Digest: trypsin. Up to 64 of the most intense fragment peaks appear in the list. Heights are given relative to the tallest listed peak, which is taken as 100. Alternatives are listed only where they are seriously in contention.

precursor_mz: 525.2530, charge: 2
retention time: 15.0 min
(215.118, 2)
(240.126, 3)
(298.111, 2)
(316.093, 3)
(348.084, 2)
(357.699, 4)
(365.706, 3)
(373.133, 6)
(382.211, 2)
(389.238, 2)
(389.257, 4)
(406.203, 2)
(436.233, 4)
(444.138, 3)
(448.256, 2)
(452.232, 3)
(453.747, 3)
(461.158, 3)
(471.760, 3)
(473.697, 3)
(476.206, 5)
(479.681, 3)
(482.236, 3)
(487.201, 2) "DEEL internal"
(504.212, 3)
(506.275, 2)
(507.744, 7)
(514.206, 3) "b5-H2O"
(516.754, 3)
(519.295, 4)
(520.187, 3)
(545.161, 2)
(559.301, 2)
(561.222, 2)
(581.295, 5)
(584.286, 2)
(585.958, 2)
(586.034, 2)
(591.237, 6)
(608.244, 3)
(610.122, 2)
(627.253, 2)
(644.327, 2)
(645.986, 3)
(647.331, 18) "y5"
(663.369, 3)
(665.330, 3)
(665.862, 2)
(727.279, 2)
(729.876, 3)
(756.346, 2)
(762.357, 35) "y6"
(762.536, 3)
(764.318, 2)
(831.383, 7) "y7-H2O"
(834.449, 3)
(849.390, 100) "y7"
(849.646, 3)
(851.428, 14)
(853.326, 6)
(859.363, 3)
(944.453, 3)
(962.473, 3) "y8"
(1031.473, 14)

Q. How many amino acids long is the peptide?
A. Peptide length = 9 residues.

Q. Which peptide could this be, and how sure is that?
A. SLSDEELTR
Estimated probability: 99%
Other possibilities: none

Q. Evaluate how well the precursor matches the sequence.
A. Referenced to the computed m/z of 525.2591, the error is -11.6 ppm.

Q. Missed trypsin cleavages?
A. None.

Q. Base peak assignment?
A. The signal at m/z 849.390 is annotated y7: the last 7 residues (SDEELTR), charge 1+.

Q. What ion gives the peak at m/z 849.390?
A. The signal at m/z 849.390 corresponds to y7, namely the last 7 residues (SDEELTR), charge 1+.